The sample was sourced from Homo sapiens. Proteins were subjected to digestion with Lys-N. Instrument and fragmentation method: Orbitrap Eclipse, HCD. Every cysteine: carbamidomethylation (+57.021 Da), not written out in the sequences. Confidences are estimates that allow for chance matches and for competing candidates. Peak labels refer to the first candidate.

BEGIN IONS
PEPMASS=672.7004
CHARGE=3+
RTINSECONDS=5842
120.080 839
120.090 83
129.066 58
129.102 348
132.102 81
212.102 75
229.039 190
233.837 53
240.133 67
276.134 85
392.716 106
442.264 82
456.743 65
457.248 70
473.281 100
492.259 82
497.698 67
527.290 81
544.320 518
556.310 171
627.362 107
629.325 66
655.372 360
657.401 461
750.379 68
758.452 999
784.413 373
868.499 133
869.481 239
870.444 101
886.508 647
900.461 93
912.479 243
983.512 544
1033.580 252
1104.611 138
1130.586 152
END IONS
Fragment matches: y1 +L = 132.102, y4 +RNA = 473.281, y5 +A = 544.320, y6 +I = 657.401, y7 +T = 758.452, y8 +Q = 886.508, y9 +F = 1033.580, y10 +A = 1104.611, b4 = 442.264, b5 +N = 556.310, b6 +V = 655.372, b7 +E = 784.413, b7²⁺ = 392.716, b8 +Q = 912.479, b8²⁺ = 456.743, b9 +A = 983.512, b9²⁺ = 492.259, b10 +F = 1130.586, y5-NH3 = 527.290, y8-H2O = 868.499, y8-NH3 = 869.481, b2-H2O = 240.133, int FQ = 276.134, Imm-F = 120.080, b8²⁺ isotope = 457.248
Matches:
1. KEAINVEQAFQTIARNAL: 99%
Molecular formula: C88H146N26O28
Monoisotopic mass: 2015.0800 Da
Intensity explained: 84%
Observed mass: 2015.079 Da